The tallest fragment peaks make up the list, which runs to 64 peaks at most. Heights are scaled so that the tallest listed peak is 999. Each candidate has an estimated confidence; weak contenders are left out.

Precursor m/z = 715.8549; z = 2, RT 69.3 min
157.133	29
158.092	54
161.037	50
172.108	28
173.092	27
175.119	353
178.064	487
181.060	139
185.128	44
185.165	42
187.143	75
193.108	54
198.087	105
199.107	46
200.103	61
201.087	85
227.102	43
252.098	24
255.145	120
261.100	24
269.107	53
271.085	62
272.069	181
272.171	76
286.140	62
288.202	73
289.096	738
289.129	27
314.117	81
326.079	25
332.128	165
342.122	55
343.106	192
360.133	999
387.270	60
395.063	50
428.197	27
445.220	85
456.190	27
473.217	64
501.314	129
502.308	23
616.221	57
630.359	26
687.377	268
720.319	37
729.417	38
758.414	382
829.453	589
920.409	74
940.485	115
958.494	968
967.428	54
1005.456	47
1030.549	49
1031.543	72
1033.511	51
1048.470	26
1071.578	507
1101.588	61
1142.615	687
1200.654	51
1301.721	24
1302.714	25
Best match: C(+57.02)QAIEAAGENVIR
Confidence: 99%
Other contenders: none close
PTMs: carbamidomethylation on C1 | Formula: C58H99N19O21S | Calculated monoisotopic mass: 1429.6984 Da | Precursor error: -2.2 ppm | Bond coverage: 11 of 12 | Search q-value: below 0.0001 | Residues whose order the peaks leave open: C1-Q2
Peak annotations: 175.119 y1+ | 288.202 y2+ | 387.270 y3+ | 501.314 y4+ | 630.359 y5+ | 687.377 y6+ | 758.414 y7+ | 829.453 y8+ | 958.494 y9+ | 1071.578 y10+ | 1142.615 y11+ | 289.096 b2+ | 360.133 b3+ | 473.217 b4+ | 158.092 y1-NH3+ | 940.485 y9-H2O+ | 271.085 b2-H2O+ | 272.069 b2-NH3+ | 342.122 b3-H2O+ | 343.106 b3-NH3+ | 456.190 b4-NH3+ | 261.100 a2+ | 445.220 a4+ | 157.133 internal-AI-CO | 172.108 internal-QA-CO | 173.092 internal-EA-CO | 185.128 internal-AI | 200.103 internal-QA | 201.087 internal-EA

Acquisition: The study's record names Alteromonas macleodii and Ruegeria pomeroyi DSS-3. The sample: strain: DSS-3; material: cells; medium: acetate. Protein cleavage by trypsin. Measured on Orbitrap Fusion.